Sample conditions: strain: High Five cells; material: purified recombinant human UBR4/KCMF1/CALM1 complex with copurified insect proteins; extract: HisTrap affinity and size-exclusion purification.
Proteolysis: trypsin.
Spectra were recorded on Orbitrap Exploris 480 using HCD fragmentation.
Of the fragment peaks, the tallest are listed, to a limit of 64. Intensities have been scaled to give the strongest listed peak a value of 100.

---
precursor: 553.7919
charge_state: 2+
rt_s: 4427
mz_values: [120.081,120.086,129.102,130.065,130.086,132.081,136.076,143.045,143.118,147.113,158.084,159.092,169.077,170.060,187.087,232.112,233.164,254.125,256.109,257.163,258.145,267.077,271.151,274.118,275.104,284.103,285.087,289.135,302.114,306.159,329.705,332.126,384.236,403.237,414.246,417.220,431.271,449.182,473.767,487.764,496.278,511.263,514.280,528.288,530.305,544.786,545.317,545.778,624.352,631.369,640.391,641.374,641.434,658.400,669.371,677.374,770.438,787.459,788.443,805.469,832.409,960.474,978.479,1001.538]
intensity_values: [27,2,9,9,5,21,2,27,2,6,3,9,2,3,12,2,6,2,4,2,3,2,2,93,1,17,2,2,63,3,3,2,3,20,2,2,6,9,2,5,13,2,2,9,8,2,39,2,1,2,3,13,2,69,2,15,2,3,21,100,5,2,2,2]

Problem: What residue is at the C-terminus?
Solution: K, lysine.

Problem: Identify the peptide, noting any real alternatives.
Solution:
1. DWFLNRQK, 99%

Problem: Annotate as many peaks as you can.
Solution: 120.081 imm(F); 129.102 y1-H2O; 130.086 y1-NH3; 147.113 y1; 159.092 imm(W); 257.163 y2-H2O; 258.145 y2-NH3; 271.151 int NR; 274.118 a2; 284.103 b2-H2O; 302.114 b2; 329.705 y5++; 384.236 int LNR; 403.237 y6++; 414.246 y3-NH3; 431.271 y3; 449.182 b3; 487.764 y7-NH3++; 496.278 y7++; 528.288 y4-NH3; 544.786 precursor-H2O++; 545.317 y4; 641.374 y5-NH3; 658.400 y5; 788.443 y6-NH3; 805.469 y6; 832.409 b6; 960.474 b7

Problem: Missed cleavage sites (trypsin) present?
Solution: 1, after R6.